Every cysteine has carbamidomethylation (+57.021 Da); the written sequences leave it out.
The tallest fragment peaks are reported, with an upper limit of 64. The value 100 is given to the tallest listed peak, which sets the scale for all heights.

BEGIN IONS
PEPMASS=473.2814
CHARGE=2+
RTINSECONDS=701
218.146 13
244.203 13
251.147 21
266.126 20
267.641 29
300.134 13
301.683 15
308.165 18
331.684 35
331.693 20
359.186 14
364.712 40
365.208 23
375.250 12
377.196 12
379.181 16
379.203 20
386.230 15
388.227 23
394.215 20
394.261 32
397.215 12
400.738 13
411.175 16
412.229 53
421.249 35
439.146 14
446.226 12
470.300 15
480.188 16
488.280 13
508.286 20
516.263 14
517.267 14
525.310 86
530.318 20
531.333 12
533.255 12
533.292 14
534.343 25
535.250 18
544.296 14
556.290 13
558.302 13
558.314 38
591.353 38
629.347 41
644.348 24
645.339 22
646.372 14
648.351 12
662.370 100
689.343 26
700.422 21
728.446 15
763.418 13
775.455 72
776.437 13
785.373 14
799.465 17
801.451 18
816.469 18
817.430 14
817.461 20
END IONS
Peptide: GILHIGHAK (99%)
PTMs: none
Chemical formula: C43H72N14O10
Precursor error: -7.8 ppm
Matched intensity: 40%
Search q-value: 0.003
Taxon: Homo sapiens
Stretches of unproven order: G1-I2
Explained peaks: 662.370 -> y(6)+, 525.310 -> y(5)+, 775.455 -> y(7)+, 412.229 -> y(4)+, 364.712 -> b(7)++, 591.353 -> b(6)+, 421.249 -> b(4)+, 534.343 -> b(5)+, 388.227 -> y(7)++, 645.339 -> y(6)-NH3+, 394.215 -> y(4)-H2O+, 508.286 -> y(5)-NH3+, 331.693 -> y(6)++, 799.465 -> b(8)+, 218.146 -> y(2)+

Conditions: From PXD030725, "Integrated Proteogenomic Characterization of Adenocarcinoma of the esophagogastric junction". The biological material was derived from Homo sapiens. Cleaved with trypsin. The experiment used autoflex as its mass spectrometer.